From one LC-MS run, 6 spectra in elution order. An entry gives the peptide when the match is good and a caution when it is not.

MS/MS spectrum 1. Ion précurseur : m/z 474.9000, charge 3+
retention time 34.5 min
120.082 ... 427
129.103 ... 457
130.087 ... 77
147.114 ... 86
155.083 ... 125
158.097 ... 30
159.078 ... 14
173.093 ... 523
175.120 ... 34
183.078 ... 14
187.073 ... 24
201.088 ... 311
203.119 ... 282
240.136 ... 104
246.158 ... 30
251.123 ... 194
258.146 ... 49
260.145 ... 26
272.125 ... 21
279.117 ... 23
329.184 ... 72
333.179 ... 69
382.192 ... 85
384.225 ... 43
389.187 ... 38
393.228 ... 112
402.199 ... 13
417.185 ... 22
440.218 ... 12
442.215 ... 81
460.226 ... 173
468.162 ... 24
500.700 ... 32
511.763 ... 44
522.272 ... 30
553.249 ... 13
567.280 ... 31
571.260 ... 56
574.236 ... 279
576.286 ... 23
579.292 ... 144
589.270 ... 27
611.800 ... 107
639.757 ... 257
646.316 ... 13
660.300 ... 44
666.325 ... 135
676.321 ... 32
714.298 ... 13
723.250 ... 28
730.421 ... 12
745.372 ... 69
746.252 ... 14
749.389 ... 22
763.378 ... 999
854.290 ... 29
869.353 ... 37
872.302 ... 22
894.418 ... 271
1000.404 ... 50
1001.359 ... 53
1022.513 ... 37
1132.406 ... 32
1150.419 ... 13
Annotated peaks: y(1) +R 175.12, y(2) +A 246.16, y(3) +F 393.23, y(4) +E 522.27, y(5) +G 579.29, y(6) +S 666.33, y(7) +P 763.38, y(7)^2 382.19, y(8) +M 894.42, y(9) +K 1022.51, y(9)^2 511.76, b(10)^2 589.27, y(7)-H2O 745.37, b(8)-H2O^2 442.22, imm. F 120.08
What it could be:
1. [Acetyl]-C[Carbamidomethyl]VVKMPSGEFAR (probable)
Modifications: acetylation on the N-terminus and carbamidomethylation on C1
Precursor error: -1.0 ppm
Intensity explained: 38%
Cleavages seen: 9 of 11
Organism: Homo sapiens
Stretches of unproven order: C1-V3

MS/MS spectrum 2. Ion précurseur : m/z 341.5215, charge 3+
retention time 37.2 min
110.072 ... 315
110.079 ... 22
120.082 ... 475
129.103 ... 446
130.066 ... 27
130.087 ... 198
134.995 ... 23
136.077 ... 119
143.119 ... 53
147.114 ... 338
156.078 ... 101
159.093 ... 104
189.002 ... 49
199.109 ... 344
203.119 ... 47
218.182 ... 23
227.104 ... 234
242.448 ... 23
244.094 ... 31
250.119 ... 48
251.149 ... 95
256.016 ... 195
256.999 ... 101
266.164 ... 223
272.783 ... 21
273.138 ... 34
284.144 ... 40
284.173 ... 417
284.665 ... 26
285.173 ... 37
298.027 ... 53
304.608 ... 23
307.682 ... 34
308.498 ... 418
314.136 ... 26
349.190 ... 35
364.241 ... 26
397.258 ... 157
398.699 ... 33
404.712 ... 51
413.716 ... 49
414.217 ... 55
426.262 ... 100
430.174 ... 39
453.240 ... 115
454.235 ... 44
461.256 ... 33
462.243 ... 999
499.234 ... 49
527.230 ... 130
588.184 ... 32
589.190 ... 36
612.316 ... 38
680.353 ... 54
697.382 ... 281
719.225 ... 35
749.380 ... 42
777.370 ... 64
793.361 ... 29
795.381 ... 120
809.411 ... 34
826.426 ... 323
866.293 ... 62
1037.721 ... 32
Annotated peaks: y(1) +K 147.11, y(2) +H 284.17, y(3) +L 397.26, y(5) +NW 697.38, y(6) +E 826.43, y(6)^2 413.72, y(7)^2 +P 462.24, y(7)^3 308.50, y(1)-H2O 129.10, y(1)-NH3 130.09, y(2)-H2O 266.16, y(5)-NH3 680.35, y(6)-H2O^2 404.71, y(7)-H2O^2 453.24, internal PE-CO 199.11, internal PE 227.10, internal EN 244.09, internal NWL 414.22, internal ENW 430.17, internal PENW 527.23, internal PENWLH 777.37, imm. H 110.07, imm. W 159.09
What it could be:
1. VPENWLHK (secure)
Modifications: none
Precursor error: +8.0 ppm
Intensity explained: 69%
Cleavages seen: 6 of 7
Organism: Homo sapiens
Stretches of unproven order: N4-W5

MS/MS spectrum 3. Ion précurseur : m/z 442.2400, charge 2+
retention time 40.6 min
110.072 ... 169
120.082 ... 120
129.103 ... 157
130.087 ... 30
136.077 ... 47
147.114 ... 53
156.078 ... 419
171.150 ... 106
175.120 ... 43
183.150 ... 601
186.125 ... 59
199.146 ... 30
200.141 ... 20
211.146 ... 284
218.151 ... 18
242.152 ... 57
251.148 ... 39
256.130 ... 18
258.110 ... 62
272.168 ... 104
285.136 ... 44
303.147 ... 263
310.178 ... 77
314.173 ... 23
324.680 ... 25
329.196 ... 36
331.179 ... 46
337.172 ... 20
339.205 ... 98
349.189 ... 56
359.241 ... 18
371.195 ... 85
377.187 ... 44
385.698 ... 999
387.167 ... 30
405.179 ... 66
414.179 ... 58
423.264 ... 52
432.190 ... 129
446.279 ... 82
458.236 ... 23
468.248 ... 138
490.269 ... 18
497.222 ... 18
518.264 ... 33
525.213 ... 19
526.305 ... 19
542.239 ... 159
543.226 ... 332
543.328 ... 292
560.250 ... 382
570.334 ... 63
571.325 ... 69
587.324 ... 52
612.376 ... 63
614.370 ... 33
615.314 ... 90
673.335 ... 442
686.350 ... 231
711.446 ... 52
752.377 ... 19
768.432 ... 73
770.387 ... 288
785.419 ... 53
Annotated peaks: y(1) +H 156.08, y(2) +F 303.15, y(3) +E 432.19, y(4) +Q 560.25, y(5) +I 673.34, y(5)^2 337.17, y(6) +P 770.39, y(6)^2 385.70, b(2) +LP 211.15, y(2)-H2O 285.14, y(3)-H2O 414.18, y(4)-H2O 542.24, y(4)-NH3 543.23, y(6)-H2O 752.38, y(6)-NH3^2 377.19, a(2) 183.15, internal IQ 242.15, internal QE 258.11, internal PIQ 339.21, internal IQE 371.20, internal QEF-H2O 387.17, internal QEF 405.18, internal PIQE 468.25, internal IQEF 518.26, internal PIQEF 615.31, imm. H 110.07, imm. F 120.08
What it could be:
1. LPIQEFH (secure)
Modifications: none
Precursor error: +6.2 ppm
Intensity explained: 71%
Cleavages seen: 6 of 6
Organism: Homo sapiens
Stretches of unproven order: none

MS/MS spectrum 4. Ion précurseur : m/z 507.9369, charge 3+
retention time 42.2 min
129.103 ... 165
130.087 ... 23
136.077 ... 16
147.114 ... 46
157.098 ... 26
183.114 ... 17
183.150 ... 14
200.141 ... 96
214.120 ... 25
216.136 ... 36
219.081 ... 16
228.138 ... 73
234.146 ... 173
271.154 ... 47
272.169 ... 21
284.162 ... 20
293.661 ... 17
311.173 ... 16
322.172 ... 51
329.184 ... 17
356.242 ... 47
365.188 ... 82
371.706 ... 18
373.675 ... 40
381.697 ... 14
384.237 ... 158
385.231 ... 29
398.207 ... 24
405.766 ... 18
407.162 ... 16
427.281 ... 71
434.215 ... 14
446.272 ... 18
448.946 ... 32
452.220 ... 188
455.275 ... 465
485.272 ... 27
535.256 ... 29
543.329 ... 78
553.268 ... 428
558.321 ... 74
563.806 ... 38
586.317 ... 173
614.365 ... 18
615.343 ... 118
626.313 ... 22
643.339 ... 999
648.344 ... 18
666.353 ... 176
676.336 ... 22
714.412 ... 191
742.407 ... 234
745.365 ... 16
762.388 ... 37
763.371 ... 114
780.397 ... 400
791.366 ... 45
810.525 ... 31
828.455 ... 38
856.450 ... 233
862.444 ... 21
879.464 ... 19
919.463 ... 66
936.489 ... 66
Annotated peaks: y(1) +K 147.11, y(2) +S 234.15, y(3) +M 365.19, y(4) +S 452.22, y(5) +T 553.27, y(6) +L 666.35, y(7) +N 780.40, y(8) +V 879.46, y(9) +G 936.49, b(2) +RN 271.15, b(3) +L 384.24, b(4) +A 455.28, b(5) +M 586.32, b(5)^2 293.66, b(6) +G 643.34, b(6)^2 322.17, b(7) +V 742.41, b(7)^2 371.71, b(8) +N 856.45, b(9)^2 +L 485.27, y(1)-H2O 129.10, y(1)-NH3 130.09, y(2)-H2O 216.14, y(5)-H2O 535.26, y(6)-H2O 648.34, y(7)-H2O 762.39, y(7)-NH3 763.37, y(7)-H2O^2 381.70, y(8)-NH3 862.44, y(9)-NH3 919.46, b(6)-NH3 626.31, a(3) 356.24, a(4) 427.28, a(5) 558.32, a(6) 615.34, a(7) 714.41, a(8) 828.46, internal GV 157.10, internal NL-CO 200.14, internal VN 214.12, internal SM 219.08, internal NL 228.14, internal NLT-H2O 311.17, internal NLT 329.18, internal TSMS 407.16
What it could be:
1. RNLAMGVNLTSMSK (secure)
Modifications: none
Precursor error: +5.6 ppm
Intensity explained: 91%
Cleavages seen: 12 of 13
Organism: Homo sapiens
Stretches of unproven order: R1-N2

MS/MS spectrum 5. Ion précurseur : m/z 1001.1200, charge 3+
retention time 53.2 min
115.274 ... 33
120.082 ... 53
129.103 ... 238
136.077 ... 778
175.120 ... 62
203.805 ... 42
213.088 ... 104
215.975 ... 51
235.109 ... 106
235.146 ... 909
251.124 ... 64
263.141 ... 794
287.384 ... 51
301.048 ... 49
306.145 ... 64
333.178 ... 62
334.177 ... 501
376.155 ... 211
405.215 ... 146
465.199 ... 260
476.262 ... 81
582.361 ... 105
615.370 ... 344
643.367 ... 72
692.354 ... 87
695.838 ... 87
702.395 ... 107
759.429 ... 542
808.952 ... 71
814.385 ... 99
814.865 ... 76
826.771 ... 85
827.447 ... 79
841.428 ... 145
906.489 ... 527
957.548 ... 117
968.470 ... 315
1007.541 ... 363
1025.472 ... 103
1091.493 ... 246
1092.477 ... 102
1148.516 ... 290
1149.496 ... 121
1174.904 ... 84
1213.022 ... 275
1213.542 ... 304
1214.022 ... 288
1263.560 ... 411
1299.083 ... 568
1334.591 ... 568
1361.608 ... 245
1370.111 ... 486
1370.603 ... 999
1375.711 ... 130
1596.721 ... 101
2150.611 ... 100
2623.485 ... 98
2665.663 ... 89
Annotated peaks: y(18)^2 1025.47, y(20)^2 +DM 1148.52, y(21)^2 +E 1213.02, y(22)^2 +T 1263.56, y(23)^2 +A 1299.08, y(24)^2 +A 1334.59, y(25)^2 +A 1370.11, b(2) +VY 263.14, b(3) +A 334.18, b(4) +A 405.22, y(25)-NH3^2 1361.61, a(2) 235.15, internal YAA 306.15, imm. F 120.08, imm. Y 136.08, y(25)^2 M+1 1370.60
What it could be:
1. VYAAATEDMDC[Carbamidomethyl]LTFGSPVLM[Oxidation]RHLTASE (favoured)
2. VYAAATEDM[Oxidation]DC[Carbamidomethyl]LTFGSPVLMRHLTASE (outside chance)
Organism: Homo sapiens

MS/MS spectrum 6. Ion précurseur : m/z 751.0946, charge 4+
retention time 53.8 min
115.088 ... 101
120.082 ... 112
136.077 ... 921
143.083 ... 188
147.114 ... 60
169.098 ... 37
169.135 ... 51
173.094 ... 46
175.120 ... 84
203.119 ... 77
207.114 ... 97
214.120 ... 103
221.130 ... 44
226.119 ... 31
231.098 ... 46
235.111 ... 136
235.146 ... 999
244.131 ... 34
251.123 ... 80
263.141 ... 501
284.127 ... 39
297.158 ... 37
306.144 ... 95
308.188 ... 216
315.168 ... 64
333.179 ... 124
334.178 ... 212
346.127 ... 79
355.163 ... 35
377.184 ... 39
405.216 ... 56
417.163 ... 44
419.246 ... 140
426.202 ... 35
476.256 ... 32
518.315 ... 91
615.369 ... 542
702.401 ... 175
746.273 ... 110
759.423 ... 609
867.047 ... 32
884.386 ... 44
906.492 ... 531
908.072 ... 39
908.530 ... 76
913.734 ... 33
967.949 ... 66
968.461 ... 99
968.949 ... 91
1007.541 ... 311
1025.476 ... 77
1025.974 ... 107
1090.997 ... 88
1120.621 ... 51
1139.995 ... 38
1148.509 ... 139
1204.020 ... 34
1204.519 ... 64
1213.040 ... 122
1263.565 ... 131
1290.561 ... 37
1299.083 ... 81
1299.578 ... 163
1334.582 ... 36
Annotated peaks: y(18)^2 1025.48, y(19)^2 +M 1091.00, y(20)^2 +D 1148.51, y(21)^2 +E 1213.04, y(22)^2 +T 1263.57, y(23)^2 +A 1299.08, y(24)^2 +A 1334.58, b(2) +VY 263.14, b(3) +A 334.18, b(4) +A 405.22, b(5) +A 476.26, y(20)-NH3^2 1140.00, y(21)-H2O^2 1204.02, y(21)-NH3^2 1204.52, y(23)-NH3^2 1290.56, a(2) 235.15, internal AA-CO 115.09, internal AA 143.08, internal AAA 214.12, internal AAT-H2O 226.12, internal TE 231.10, internal AAT 244.13, internal YAA 306.14, internal ATED 417.16, imm. F 120.08, imm. Y 136.08, y(18)^2 M+1 1025.97, y(23)^2 M+1 1299.58
What it could be:
1. VYAAATEDMDC[Carbamidomethyl]LTFGSPVLM[Oxidation]RHLTASE (favoured)
2. VYAAATEDM[Oxidation]DC[Carbamidomethyl]LTFGSPVLMRHLTASE (outside chance)
Organism: Homo sapiens

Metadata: The sample under study is from Homo sapiens. The fragmentation method was HCD.